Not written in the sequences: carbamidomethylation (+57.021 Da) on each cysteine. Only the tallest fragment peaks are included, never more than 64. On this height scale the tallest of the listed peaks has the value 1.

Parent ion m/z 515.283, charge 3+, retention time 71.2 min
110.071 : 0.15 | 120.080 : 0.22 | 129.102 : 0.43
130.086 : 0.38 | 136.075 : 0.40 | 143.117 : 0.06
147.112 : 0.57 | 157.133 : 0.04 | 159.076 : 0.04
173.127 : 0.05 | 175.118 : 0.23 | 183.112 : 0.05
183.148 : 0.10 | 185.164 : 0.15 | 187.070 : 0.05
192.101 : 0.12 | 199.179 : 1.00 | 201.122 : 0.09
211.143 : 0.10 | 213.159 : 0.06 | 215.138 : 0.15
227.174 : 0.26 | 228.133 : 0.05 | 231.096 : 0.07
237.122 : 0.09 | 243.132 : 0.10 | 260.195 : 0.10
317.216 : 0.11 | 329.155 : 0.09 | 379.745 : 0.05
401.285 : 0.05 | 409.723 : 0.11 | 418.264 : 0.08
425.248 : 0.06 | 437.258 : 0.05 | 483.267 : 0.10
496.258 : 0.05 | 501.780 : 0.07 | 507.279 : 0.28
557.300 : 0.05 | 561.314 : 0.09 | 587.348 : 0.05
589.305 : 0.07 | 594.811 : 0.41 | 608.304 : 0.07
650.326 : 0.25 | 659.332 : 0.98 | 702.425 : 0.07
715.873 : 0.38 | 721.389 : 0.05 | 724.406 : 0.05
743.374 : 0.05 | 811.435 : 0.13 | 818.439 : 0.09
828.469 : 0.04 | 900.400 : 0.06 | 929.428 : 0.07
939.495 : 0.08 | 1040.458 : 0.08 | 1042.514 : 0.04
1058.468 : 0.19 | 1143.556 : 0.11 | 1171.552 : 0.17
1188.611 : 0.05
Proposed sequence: LLEGEEDRLATGIK
Est. probability: 99%
Chemical formula: C66H114N18O24
Monoisotopic mass: 1542.8253 Da
Explained intensity: 57%
Bond coverage: 10 of 13
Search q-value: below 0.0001
Measured neutral mass: 1542.827 Da
Residues whose order the peaks leave open: G4-E5, R8-A10
Peak annotations: 147.112 y1 | 260.195 y2 | 317.216 y3 | 418.264 y4 | 379.745 y7^2+ | 437.258 y8^2+ | 501.780 y9^2+ | 1188.611 y11 | 594.811 y11^2+ | 659.332 y12^2+ | 715.873 y13^2+ | 227.174 b2 | 129.102 y1-H2O | 130.086 y1-NH3 | 201.122 y4-NH3^2+ | 557.300 y10-H2O^2+ | 650.326 y12-H2O^2+ | 199.179 a2 | 159.076 int TG | 187.070 int EG | 215.138 int LE-CO | 243.132 int LE

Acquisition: The biological material was derived from Sparus aurata. Protein cleavage by trypsin. These spectra were measured on Q Exactive.